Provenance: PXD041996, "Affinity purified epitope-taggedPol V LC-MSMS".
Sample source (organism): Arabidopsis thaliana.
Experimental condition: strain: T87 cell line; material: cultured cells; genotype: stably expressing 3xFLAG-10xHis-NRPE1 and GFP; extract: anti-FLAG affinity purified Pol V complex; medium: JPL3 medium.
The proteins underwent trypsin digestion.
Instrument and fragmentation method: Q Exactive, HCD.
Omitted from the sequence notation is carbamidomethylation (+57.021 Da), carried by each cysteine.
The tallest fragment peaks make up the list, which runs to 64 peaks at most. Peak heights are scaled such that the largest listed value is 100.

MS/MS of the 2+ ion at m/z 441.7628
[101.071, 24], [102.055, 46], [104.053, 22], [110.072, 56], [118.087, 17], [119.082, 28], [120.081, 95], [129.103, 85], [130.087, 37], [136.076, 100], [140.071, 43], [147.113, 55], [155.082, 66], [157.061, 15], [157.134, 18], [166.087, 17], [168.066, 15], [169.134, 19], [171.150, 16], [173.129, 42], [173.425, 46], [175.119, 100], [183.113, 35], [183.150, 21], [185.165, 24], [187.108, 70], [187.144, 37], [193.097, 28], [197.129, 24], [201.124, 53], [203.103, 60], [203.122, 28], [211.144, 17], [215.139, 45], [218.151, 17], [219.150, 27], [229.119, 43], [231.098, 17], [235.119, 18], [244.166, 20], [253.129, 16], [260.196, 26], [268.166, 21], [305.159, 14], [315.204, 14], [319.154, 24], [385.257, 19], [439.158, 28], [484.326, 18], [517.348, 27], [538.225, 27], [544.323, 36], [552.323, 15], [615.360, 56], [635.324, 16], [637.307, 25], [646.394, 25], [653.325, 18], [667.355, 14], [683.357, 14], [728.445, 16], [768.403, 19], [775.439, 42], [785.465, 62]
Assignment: PGLAGAQLR
How sure: firm
Mods: none
Formula: C38H67N13O11
Calculated monoisotopic mass: 881.5083 Da
Precursor error: +3.1 ppm
Matched intensity: 18%
Bonds covered: 5 of 8
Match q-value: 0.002
Precursor neutral mass: 881.511 Da
Fragment assignments:
[101.071, 24] (immonium Q), [102.055, 46] (?), [104.053, 22] (?), [110.072, 56] (?), [118.087, 17] (?), [119.082, 28] (?), [120.081, 95] (?), [129.103, 85] (?), [130.087, 37] (?), [136.076, 100] (?), [140.071, 43] (?), [147.113, 55] (?), [155.082, 66] (b2), [157.061, 15] (?), [157.134, 18] (?), [166.087, 17] (?), [168.066, 15] (?), [169.134, 19] (?), [171.150, 16] (?), [173.129, 42] (?), [173.425, 46] (?), [175.119, 100] (y1), [183.113, 35] (?), [183.150, 21] (?), [185.165, 24] (?), [187.108, 70] (?), [187.144, 37] (?), [193.097, 28] (?), [197.129, 24] (?), [201.124, 53] (?), [203.103, 60] (?), [203.122, 28] (?), [211.144, 17] (?), [215.139, 45] (?), [218.151, 17] (?), [219.150, 27] (?), [229.119, 43] (?), [231.098, 17] (?), [235.119, 18] (?), [244.166, 20] (?), [253.129, 16] (?), [260.196, 26] (?), [268.166, 21] (b3), [305.159, 14] (?), [315.204, 14] (?), [319.154, 24] (?), [385.257, 19] (?), [439.158, 28] (?), [484.326, 18] (?), [517.348, 27] (?), [538.225, 27] (?), [544.323, 36] (y5), [552.323, 15] (?), [615.360, 56] (y6), [635.324, 16] (?), [637.307, 25] (?), [646.394, 25] (?), [653.325, 18] (?), [667.355, 14] (?), [683.357, 14] (?), [728.445, 16] (y7), [768.403, 19] (?), [775.439, 42] (?), [785.465, 62] (y8)